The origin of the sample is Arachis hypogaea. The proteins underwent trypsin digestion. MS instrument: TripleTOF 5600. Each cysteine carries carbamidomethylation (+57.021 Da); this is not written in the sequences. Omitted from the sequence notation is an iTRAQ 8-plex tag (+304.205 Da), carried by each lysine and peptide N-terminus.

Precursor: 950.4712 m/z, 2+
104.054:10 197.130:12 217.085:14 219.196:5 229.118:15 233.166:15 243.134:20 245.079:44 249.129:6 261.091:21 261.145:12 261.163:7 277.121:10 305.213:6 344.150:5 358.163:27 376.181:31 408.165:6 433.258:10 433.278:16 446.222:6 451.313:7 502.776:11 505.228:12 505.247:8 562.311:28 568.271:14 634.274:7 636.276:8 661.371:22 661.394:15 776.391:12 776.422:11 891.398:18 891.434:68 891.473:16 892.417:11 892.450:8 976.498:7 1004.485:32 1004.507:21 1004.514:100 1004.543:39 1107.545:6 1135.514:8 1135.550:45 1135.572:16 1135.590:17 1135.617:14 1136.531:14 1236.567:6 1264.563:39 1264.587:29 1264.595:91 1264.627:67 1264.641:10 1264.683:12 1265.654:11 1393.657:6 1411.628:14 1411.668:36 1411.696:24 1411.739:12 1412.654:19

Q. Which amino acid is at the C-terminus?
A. L/I, that is, leucine or isoleucine.

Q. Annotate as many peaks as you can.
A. y2+ +EI 261.15, b1+ +Q 433.28, b2+ +E 562.31, b3+ +V 661.37, b4+ +D 776.42, b5+ +D 891.43, b6+ +L 1004.51, b7+ +M 1135.55, b8+ +E 1264.60, b9+ +F 1411.67, y2-H2O+ 243.13, y3-H2O+ 358.16, b9-H2O+ 1393.66, int(EFID) 505.23, M immonium 104.05, intact tag 305.21

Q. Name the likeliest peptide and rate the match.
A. QEVDDLMEFIDEI
Match probability: 99%